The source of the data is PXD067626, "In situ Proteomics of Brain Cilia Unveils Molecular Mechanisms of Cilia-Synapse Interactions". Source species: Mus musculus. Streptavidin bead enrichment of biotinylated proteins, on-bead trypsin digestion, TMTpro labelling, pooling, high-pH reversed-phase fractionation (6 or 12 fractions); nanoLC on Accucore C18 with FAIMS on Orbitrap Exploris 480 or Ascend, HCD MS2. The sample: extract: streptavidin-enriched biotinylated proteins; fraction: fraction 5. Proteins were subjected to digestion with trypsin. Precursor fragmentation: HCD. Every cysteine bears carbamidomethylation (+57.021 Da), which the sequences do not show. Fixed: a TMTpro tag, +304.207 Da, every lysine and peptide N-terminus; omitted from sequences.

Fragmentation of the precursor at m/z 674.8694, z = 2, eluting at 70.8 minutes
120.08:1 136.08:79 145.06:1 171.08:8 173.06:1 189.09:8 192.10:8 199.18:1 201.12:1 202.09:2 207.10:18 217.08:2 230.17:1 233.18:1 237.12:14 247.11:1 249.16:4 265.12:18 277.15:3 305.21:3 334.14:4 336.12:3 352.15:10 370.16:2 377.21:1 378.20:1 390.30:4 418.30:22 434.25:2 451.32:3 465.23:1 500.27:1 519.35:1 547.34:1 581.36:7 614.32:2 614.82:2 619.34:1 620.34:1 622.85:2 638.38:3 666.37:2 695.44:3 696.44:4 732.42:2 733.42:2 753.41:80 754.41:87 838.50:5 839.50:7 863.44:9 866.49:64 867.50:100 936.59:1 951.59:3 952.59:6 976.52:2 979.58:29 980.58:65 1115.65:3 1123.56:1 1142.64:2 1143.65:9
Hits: {"IYGDIIYTS": "99%"}
Molecular formula: C57[13C]7H98N10[15N]2O19
Monoisotopic mass: 1347.7247 Da
Precursor mass error: -0.3 ppm
Share of listed intensity explained: 52%
Backbone bonds with an ion: 7 of 8
Taxon: Mus musculus
Observed mass: 1347.724 Da
Peak identities:
136.08  imm. Y
145.06  int. GD-CO
173.06  int. GD
189.09  y2-H2O
207.10  y2
237.12  int. YT-CO
247.11  int. YT-H2O
249.16  int. IY-CO
265.12  int. YT
277.15  int. IY
305.21  tag ion
336.12  int. YGD
352.15  y3-H2O
370.16  y3
378.20  int. IYT
390.30  a1
418.30  b1
465.23  y4-H2O
581.36  b2
638.38  b3
753.41  b4
838.50  a5
866.49  b5
951.59  a6
979.58  b6
1142.64  b7